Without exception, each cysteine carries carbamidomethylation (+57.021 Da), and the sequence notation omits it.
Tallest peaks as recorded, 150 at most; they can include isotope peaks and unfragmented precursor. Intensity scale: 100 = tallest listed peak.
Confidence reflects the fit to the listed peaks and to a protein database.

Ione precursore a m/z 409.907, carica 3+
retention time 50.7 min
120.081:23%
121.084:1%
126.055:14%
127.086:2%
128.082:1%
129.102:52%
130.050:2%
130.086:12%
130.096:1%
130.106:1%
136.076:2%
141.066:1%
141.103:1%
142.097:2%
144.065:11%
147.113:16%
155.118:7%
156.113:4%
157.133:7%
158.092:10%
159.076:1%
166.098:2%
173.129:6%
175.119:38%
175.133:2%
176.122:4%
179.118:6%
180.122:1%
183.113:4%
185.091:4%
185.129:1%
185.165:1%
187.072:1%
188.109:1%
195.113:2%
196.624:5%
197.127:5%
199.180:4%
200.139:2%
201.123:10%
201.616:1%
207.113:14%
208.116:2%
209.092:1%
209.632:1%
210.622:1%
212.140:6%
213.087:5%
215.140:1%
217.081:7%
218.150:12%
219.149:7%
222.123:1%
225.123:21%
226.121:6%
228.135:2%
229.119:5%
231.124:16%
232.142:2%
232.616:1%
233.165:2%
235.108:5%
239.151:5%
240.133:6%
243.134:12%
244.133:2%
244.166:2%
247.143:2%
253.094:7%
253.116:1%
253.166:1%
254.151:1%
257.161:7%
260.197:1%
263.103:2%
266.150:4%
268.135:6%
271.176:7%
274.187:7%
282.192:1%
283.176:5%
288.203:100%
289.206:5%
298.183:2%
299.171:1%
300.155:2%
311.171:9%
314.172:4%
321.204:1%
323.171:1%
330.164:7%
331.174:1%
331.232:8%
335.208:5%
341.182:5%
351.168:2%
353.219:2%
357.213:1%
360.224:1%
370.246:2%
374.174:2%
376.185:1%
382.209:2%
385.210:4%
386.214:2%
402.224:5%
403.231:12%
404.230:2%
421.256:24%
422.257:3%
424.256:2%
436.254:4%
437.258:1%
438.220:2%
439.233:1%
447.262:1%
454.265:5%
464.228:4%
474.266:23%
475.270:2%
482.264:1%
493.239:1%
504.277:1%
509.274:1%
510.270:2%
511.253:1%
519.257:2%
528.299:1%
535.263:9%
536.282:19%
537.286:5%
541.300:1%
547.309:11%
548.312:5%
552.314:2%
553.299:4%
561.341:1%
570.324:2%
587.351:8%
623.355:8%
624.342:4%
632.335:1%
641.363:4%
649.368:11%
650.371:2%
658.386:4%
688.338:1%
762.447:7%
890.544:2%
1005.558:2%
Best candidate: QKIEAAIADLR (near certain, 99%)
Elemental formula: C53H94N16O17
Intensity explained: 35%
Cleavages seen: 8 of 10
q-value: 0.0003
Protein: Chaperone protein DnaK (dnaK, Q73Q16)
Protein positions: 557-567
Protein's organism: Treponema denticola
Measured neutral mass: 1226.699 Da
Residues whose order the peaks leave open: Q1-K2, E4-A5
Peak annotations: 175.119 y1, 288.203 y2, 403.231 y3, 474.266 y4, 587.351 y5, 658.386 y6, 257.161 b2, 370.246 b3, 570.324 b5, 641.363 b6, 158.092 y1-NH3, 271.176 y2-NH3, 239.151 b2-H2O, 240.133 b2-NH3, 120.081 b2-H2O++, 353.219 b3-NH3, 482.264 b4-NH3, 552.314 b5-H2O, 553.299 b5-NH3, 623.355 b6-H2O, 624.342 b6-NH3, 300.155 internal IAD, 314.172 internal IEA, 385.210 internal IEAA, 176.122 y1 M+1, 289.206 y2 M+1, 386.214 internal IEAA M+1, 404.230 y3 M+1, 475.270 y4 M+1

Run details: The sample comes from Treponema denticola ATCC 35405. Conditions of this sample: strain: ATCC 35405. Proteins were subjected to digestion with trypsin. Instrument: Q Exactive.